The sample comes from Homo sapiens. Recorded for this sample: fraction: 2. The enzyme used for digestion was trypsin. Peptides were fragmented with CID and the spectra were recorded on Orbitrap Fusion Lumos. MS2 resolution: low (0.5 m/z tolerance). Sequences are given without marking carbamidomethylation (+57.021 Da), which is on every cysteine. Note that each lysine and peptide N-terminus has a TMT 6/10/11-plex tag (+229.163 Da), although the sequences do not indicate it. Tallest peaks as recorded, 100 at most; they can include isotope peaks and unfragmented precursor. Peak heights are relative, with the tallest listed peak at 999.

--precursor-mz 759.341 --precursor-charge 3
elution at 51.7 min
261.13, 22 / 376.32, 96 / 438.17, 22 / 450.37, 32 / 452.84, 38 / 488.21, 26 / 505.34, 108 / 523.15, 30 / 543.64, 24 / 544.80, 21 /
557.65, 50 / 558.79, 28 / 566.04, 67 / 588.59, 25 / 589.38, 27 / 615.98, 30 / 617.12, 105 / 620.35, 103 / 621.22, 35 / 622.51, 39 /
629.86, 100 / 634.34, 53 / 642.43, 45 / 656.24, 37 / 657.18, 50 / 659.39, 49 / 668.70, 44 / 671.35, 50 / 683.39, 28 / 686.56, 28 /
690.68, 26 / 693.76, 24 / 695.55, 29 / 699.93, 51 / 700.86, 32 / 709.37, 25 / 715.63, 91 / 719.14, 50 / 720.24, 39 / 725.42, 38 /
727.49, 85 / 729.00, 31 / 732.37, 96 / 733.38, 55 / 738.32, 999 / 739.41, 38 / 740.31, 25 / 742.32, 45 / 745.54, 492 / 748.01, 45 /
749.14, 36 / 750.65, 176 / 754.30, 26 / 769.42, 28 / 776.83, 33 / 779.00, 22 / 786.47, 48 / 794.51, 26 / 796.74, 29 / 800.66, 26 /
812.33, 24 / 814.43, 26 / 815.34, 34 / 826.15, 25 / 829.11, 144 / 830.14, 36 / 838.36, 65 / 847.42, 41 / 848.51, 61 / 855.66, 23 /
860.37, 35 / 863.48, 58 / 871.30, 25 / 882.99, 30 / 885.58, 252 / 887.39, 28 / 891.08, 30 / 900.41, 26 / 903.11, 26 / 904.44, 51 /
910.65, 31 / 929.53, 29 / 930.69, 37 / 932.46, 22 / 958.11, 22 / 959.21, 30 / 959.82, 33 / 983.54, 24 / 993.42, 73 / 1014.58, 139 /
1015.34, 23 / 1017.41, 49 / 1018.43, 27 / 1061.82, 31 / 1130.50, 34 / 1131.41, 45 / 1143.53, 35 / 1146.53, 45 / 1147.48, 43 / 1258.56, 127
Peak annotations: 993.42 y8 | 1130.50 y9 | 715.63 y12++ | 505.34 b2 | 620.35 b3 | 847.42 b5 | 904.44 b6 | 1146.53 b8 | 829.11 y14++ or b12-H2O++ | 621.22 b3 iso1
Possible peptides:
- DCDVQGLEHDM[Oxidation]EEINAR | very high
Modifications: oxidation on M11 | Formula: C88[13C]4H147N26[15N]O36S2 | Monoisotopic mass: 2275.0048 Da | Bond coverage: 6 of 16 | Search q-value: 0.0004 | Species: Homo sapiens | Measured neutral mass: 2275.001 Da | Order taken from the database: D1-C2, V4-Q5, L7-E8, D10-R17